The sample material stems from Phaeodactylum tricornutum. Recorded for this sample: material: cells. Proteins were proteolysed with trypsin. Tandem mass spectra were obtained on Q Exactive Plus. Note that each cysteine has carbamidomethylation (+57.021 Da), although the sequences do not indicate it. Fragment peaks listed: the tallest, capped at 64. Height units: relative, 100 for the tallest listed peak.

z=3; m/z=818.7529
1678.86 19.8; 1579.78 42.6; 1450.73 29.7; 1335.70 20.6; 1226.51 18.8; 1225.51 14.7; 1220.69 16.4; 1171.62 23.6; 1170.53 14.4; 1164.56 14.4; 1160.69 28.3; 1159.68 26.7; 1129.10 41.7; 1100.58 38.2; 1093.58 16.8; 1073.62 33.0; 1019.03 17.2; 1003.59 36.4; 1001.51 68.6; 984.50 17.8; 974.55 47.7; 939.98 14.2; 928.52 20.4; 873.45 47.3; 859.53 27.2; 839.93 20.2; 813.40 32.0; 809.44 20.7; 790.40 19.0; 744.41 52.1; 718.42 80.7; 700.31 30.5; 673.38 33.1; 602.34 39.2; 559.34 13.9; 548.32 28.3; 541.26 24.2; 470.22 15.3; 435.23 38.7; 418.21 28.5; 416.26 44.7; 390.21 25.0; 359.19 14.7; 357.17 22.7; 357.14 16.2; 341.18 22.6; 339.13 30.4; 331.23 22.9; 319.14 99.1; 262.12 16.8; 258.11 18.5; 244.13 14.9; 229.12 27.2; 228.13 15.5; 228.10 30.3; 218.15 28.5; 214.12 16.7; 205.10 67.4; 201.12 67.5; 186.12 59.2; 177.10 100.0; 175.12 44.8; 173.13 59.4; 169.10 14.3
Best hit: GFNVGTSLVEDDFVDTAKEVLAK
Conf.: 99%
Other contenders: -
Calculated monoisotopic mass: 2453.2326 Da
Precursor error: +1.7 ppm
Cleavages seen: 15 of 22
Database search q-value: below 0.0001
Residues the ladder does not order: G1-F2, G5-T6, S7-L8, T16-K18, E19-V20, A22-K23
Annotated peaks: a2 = 177.10, y2-NH3 = 201.12, b2 = 205.10, y2 = 218.15, b3 = 319.14, y3 = 331.23, internal GTSL = 359.19, a4 = 390.21, b4 = 418.21, y5 = 559.34, y11-NH3^2+ = 602.34, y14^2+ = 790.40, y15^2+ = 839.93, y8 = 859.53, y17^2+ = 939.98, y9 = 974.55, y19^2+ = 1019.03, y10 = 1073.62, y11 = 1220.69, y12 = 1335.70, y13 = 1450.73, y14 = 1579.78, y15 = 1678.86